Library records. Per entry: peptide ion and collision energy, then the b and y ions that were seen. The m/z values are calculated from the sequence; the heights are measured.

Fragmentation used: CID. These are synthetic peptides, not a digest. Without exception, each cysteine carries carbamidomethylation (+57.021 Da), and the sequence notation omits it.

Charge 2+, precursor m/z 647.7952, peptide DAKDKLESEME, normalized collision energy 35
- 1147.530 | 105 "b10"
- 1108.519 | 30 "y9"
- 1016.490 | 300 "b9"
- 980.424 | 232 "y8"
- 887.447 | 73 "b8"
- 865.397 | 119 "y7"
- 800.415 | 310 "b7"
- 737.302 | 62 "y6"
- 671.372 | 110 "b6"
- 624.218 | 140 "y5"
- 590.282 | 999 "y10^2"
- 574.269 | 720 "b10^2"
- 558.288 | 119 "b5"
- 554.763 | 399 "y9^2"
- 508.748 | 93 "b9^2"
- 495.176 | 105 "y4"
- 490.716 | 37 "y8^2"
- 444.227 | 28 "b8^2"
- 433.202 | 14 "y7^2"
- 430.193 | 98 "b4"
- 408.144 | 25 "y3"
- 336.190 | 11 "b6^2"
- 315.166 | 28 "b3"
- 279.101 | 232 "y2"
- 187.071 | 17 "b2"

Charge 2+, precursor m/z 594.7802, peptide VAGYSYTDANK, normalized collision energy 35
- 1089.485 | 128 "y10"
- 1042.448 | 22 "b10"
- 1018.448 | 959 "y9"
- 961.426 | 128 "y8"
- 928.405 | 24 "b9"
- 857.368 | 48 "b8"
- 798.363 | 999 "y7"
- 742.341 | 16 "b7"
- 711.331 | 364 "y6"
- 641.293 | 57 "b6"
- 548.267 | 204 "y5"
- 545.246 | 127 "y10^2"
- 509.727 | 90 "y9^2"
- 481.217 | 27 "y8^2"
- 478.230 | 46 "b5"
- 447.220 | 99 "y4"
- 399.685 | 6 "y7^2"
- 391.198 | 203 "b4"
- 356.169 | 1 "y6^2"
- 332.193 | 66 "y3"
- 261.156 | 45 "y2"
- 228.134 | 116 "b3"
- 171.113 | 50 "b2"

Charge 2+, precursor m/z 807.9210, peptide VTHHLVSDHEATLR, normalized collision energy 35
- 1440.723 | 47 "b13"
- 1414.719 | 12 "y12"
- 1327.639 | 8 "b12"
- 1277.660 | 458 "y11"
- 1226.591 | 49 "b11"
- 1155.554 | 108 "b10"
- 1140.601 | 704 "y10"
- 1027.517 | 999 "y9"
- 1026.512 | 52 "b9"
- 928.448 | 782 "y8"
- 889.453 | 327 "b8"
- 841.416 | 149 "y7"
- 774.426 | 54 "b7"
- 758.387 | 332 "y13^2"
- 726.389 | 684 "y6"
- 720.865 | 15 "b13^2"
- 707.863 | 811 "y12^2"
- 687.394 | 316 "b6"
- 664.323 | 7 "b12^2"
- 639.333 | 422 "y11^2"
- 613.799 | 10 "b11^2"
- 589.330 | 149 "y5"
- 588.325 | 373 "b5"
- 578.281 | 7 "b10^2"
- 514.262 | 1 "y9^2"
- 475.241 | 163 "b4"
- 464.728 | 1 "y8^2"
- 460.288 | 135 "y4"
- 445.230 | 2 "b8^2"
- 421.212 | 4 "y7^2"
- 389.251 | 26 "y3"
- 338.182 | 84 "b3"
- 288.203 | 5 "y2"

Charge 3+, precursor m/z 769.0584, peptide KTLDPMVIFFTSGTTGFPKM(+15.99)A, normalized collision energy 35
- 1843.930 | 5 "b17"
- 1696.861 | 1 "b16"
- 1639.840 | 1 "b15"
- 1538.792 | 1 "b14"
- 1520.745 | 1 "y14"
- 1437.745 | 4 "b13"
- 1407.661 | 6 "y13"
- 1380.723 | 5 "b12"
- 1293.691 | 17 "b11"
- 1260.593 | 11 "y12"
- 1192.643 | 24 "b10"
- 1113.525 | 27 "y11"
- 1108.560 | 26 "b20^2"
- 1089.036 | 27 "y20^2"
- 1045.575 | 47 "b9"
- 1038.513 | 20 "y19^2"
- 1035.042 | 230 "b19^2"
- 1012.477 | 44 "y10"
- 970.995 | 36 "b18^2"
- 925.445 | 88 "y9"
- 924.457 | 28 "y17^2"
- 922.469 | 999 "b17^2"
- 898.507 | 55 "b8"
- 868.423 | 41 "y8"
- 848.934 | 153 "b16^2"
- 820.424 | 124 "b15^2"
- 810.411 | 10 "y15^2"
- 785.423 | 68 "b7"
- 760.876 | 14 "y14^2"
- 719.376 | 51 "b13^2"
- 704.334 | 63 "y13^2"
- 690.865 | 67 "b12^2"
- 686.354 | 29 "b6"
- 666.328 | 199 "y6"
- 647.349 | 103 "b11^2"
- 630.800 | 23 "y12^2"
- 609.307 | 98 "y5"
- 596.825 | 37 "b10^2"
- 557.266 | 29 "y11^2"
- 555.314 | 10 "b5"
- 523.291 | 34 "b9^2"
- 506.742 | 14 "y10^2"
- 463.226 | 118 "y9^2"
- 462.238 | 519 "y4"
- 458.261 | 26 "b4"
- 449.757 | 9 "b8^2"
- 434.715 | 5 "y8^2"
- 393.215 | 7 "b7^2"
- 384.191 | 4 "y7^2"
- 365.185 | 24 "y3"
- 343.234 | 6 "b3"
- 305.157 | 1 "y5^2"
- 278.160 | 1 "b5^2"
- 237.090 | 22 "y2"
- 230.150 | 2 "b2"

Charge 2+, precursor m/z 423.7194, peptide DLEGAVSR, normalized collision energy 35
- 672.320 | 26 "b7"
- 618.321 | 999 "y6"
- 585.288 | 96 "b6"
- 489.278 | 748 "y5"
- 486.219 | 167 "b5"
- 432.257 | 85 "y4"
- 415.182 | 369 "b4"
- 366.206 | 17 "y7^2"
- 361.219 | 260 "y3"
- 358.161 | 352 "b3"
- 309.664 | 86 "y6^2"
- 262.151 | 185 "y2"
- 245.143 | 3 "y5^2"
- 229.118 | 494 "b2"
- 216.632 | 4 "y4^2"
- 175.119 | 20 "y1"

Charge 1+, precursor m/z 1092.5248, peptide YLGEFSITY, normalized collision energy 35
- 929.461 | 45 "y8"
- 911.451 | 579 "b8"
- 816.377 | 113 "y7"
- 810.403 | 999 "b7"
- 759.356 | 23 "y6"
- 697.319 | 310 "b6"
- 630.313 | 126 "y5"
- 610.287 | 345 "b5"
- 483.245 | 30 "y4"
- 463.219 | 152 "b4"
- 396.213 | 15 "y3"
- 334.176 | 130 "b3"

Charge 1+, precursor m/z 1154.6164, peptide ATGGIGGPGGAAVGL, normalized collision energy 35
- 1083.579 | 11 "y14"
- 1023.522 | 167 "b14"
- 982.532 | 216 "y13"
- 966.500 | 999 "b13"
- 925.510 | 55 "y12"
- 868.489 | 53 "y11"
- 867.432 | 229 "b12"
- 796.395 | 173 "b11"
- 755.405 | 310 "y10"
- 725.358 | 34 "b10"
- 698.383 | 194 "y9"
- 668.336 | 13 "b9"
- 641.362 | 272 "y8"
- 611.315 | 6 "b8"
- 544.309 | 1 "y7"
- 514.262 | 7 "b7"
- 487.287 | 2 "y6"
- 457.241 | 3 "b6"
- 430.266 | 1 "y5"
- 400.219 | 1 "b5"
- 359.229 | 1 "y4"